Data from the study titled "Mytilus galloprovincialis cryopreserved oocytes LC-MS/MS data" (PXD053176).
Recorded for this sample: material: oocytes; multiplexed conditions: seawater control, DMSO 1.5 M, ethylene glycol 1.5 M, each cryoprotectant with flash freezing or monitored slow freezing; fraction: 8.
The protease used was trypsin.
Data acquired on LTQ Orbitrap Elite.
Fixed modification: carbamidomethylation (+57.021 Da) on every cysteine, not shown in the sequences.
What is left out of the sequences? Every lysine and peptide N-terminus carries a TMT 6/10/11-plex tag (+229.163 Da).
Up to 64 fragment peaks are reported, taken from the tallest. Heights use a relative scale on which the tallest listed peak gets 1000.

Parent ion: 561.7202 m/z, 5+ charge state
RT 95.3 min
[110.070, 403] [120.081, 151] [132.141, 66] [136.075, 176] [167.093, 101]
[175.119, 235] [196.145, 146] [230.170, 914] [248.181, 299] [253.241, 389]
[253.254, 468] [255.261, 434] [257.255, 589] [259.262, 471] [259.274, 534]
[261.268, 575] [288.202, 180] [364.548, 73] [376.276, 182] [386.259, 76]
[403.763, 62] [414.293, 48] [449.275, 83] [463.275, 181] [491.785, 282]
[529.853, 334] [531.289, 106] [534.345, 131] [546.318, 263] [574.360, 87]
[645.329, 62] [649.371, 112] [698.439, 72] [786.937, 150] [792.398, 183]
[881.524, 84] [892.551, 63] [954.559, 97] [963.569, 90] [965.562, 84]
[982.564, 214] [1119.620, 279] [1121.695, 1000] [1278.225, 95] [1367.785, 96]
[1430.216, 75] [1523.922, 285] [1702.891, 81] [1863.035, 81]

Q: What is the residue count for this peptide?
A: 19 residues in total.

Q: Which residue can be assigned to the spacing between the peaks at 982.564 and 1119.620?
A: Spacing 137.056 -> histidine (H), residue mass 137.059.

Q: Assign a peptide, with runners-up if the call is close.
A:
1. RSPNLQGHIYFKLFNNEIR: almost certain, 99%

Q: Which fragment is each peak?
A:
imm H	110.070
imm F	120.081
imm Y	136.075
y1	175.119
whole tag	230.170
y2	288.202
b6(2+)	463.275
b7(2+)	491.785
y4	531.289
y5	645.329
y10(2+)	786.937
y6	792.398
b7	982.564
b8	1119.620

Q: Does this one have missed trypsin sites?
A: It contains 2, located after R1 and K12.

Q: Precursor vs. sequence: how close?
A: The error is -0.2 ppm, given a calculated m/z of 561.7203.

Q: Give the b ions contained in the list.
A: b6, b7 and b8.